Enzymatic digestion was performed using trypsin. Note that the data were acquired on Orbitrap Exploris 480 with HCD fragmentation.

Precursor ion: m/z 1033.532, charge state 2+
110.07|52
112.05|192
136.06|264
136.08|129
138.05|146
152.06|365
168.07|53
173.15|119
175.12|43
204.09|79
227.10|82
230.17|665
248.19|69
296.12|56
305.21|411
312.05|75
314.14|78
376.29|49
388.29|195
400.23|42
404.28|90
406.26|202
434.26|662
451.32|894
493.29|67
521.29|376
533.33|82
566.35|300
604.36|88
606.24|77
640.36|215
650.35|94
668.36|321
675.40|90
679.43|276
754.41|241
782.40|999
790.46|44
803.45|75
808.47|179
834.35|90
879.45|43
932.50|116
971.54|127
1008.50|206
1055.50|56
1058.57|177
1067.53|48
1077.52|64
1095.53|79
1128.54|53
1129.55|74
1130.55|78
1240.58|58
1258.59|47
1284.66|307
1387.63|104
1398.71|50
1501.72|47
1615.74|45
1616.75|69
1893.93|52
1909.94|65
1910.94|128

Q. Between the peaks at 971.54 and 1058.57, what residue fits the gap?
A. Observed 87.03, residue mass 87.03, matched to serine (S).

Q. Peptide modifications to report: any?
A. Yes, modified as follows: a TMTpro tag on the N-terminus and a TMTpro tag on K12.

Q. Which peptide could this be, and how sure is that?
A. [+304.2071]-ESFNPESYELDK[+304.2071] (firm, 99%)

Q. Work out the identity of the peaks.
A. 451.32 [y1], 566.35 [y2], 679.43 [y3], 808.47 [y4], 971.54 [y5], 1058.57 [y6], 1284.66 [y8], 1398.71 [y9], 434.26 [b1], 521.29 [b2], 668.36 [b3], 782.40 [b4], 879.45 [b5], 1008.50 [b6], 1095.53 [b7], 1258.59 [b8], 1387.63 [b9], 1615.74 [b11], 790.46 [y4-H2O], 650.35 [b3-H2O], 1077.52 [b7-H2O], 1240.58 [b8-H2O], 406.26 [a1], 493.29 [a2], 640.36 [a3], 754.41 [a4], 1067.53 [a7], 227.10 [internal PE], 296.12 [internal PES-H2O], 314.14 [internal PES], 606.24 [internal PESYE], 136.08 [imm(Y)], 305.21 [intact tag], 1616.75 [b11 M+1]

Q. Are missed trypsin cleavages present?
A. Missed sites: 0.

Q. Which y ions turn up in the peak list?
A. y1, y2, y3, y4, y5, y6, y8 and y9.